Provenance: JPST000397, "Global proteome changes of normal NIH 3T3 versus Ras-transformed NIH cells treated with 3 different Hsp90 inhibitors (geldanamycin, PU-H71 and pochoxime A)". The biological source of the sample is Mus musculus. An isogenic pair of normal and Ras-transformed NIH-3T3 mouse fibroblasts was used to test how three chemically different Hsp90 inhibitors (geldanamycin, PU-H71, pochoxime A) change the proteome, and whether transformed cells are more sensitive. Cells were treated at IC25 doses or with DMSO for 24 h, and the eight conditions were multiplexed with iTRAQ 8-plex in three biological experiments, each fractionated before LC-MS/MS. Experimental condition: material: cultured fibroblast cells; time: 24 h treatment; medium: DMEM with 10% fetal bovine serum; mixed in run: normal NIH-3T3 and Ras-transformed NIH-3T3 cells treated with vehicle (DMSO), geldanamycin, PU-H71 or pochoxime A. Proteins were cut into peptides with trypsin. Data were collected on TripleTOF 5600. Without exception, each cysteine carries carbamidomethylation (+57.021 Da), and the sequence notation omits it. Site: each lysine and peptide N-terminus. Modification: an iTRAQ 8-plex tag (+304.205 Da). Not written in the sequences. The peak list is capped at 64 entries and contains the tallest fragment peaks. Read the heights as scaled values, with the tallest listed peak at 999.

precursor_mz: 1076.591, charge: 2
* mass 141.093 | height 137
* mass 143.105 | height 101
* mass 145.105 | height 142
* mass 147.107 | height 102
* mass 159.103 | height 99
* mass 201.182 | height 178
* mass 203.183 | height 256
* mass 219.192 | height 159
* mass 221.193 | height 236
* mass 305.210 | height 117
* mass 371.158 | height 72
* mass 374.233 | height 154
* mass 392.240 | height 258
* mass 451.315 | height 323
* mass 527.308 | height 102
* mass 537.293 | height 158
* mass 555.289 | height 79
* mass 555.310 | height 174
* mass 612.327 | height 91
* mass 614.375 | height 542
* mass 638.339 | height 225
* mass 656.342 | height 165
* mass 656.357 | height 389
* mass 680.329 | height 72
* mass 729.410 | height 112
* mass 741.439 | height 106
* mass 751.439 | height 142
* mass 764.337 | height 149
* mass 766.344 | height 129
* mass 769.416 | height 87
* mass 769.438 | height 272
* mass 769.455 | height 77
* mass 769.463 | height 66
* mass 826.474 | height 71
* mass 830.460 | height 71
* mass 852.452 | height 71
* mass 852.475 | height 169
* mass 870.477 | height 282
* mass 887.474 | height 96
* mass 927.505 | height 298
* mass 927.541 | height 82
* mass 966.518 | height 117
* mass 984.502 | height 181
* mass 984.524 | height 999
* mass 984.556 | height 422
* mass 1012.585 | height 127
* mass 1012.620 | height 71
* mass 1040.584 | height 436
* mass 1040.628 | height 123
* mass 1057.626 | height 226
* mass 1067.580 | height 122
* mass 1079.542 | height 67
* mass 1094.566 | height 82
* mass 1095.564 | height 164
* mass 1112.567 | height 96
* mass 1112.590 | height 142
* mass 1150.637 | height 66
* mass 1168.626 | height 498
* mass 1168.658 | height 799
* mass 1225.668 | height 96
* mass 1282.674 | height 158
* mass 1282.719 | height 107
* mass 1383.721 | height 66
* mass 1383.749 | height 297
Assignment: SYTITGLQPGTDYK
Reliability: 99%
Elemental formula: C83[13C]14H154N22[15N]2O30
Monoisotopic mass: 2151.1673 Da
Intensity explained: 61%
Bonds covered: 13 of 13
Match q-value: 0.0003
Protein's organism: Mus musculus
Observed mass: 2151.167 Da
Residues whose order the peaks leave open: none
Interpreted peaks: tag ion = 305.210, int. PGTD = 371.158, b1 = 392.240, y1 = 451.315, a2 = 527.308, b2-H2O = 537.293, b2 = 555.310, y2 = 614.375, b3-H2O = 638.339, b3 = 656.357, y3 = 729.410, a4 = 741.439, b4-H2O = 751.439, b4 = 769.438, y4 = 830.460, b5-H2O = 852.475, b5 = 870.477, y5 = 887.474, b6 = 927.505, y6-H2O = 966.518, y6 = 984.524, b7 = 1040.584, prec-H2O++ = 1067.580, y7-H2O = 1094.566, y7-NH3 = 1095.564, y7 = 1112.590, b8-H2O = 1150.637, b8 = 1168.658, y8 = 1225.668, y9 = 1282.674, y10 = 1383.749